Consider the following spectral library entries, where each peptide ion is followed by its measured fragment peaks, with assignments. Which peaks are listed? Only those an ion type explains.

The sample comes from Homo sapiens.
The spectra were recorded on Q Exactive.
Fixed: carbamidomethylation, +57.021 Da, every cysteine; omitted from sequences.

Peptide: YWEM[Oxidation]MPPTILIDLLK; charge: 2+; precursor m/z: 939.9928
136.076,192 = imm. Y
147.112,70 = y1
159.091,65 = imm. W
259.074,130 = int(EM[Oxidation]-H2O)
260.196,42 = y2
277.085,183 = int(EM[Oxidation])
279.082,51 = int(M[Oxidation]M)
316.129,68 = int(WE)
322.155,293 = a2
342.202,47 = int(LID)
350.150,314 = b2
373.284,34 = y3
390.115,54 = int(EM[Oxidation]M-H2O)
408.125,40 = int(EM[Oxidation]M)
409.245,63 = int(PPTI)
463.165,79 = int(WEM[Oxidation])
479.193,219 = b3
488.309,127 = y4
522.328,119 = int(PPTIL)
561.859,228 = y10^2
601.395,66 = y5
626.227,225 = b4
635.410,109 = int(PPTILI)
653.384,40 = int(PTILID)
693.264,40 = b5-CH4SO
714.473,74 = y6
757.272,46 = b5
928.609,36 = y8
1025.664,135 = y9
1104.694,41 = y10-H2O
1122.713,1000 = y10
1253.747,113 = y11
1254.754,115 = y11 M+1
1336.790,40 = y12-CH4SO
1400.796,70 = y12
1465.841,41 = y13-CH4SO
1529.829,71 = y13
Posterior probability: 98%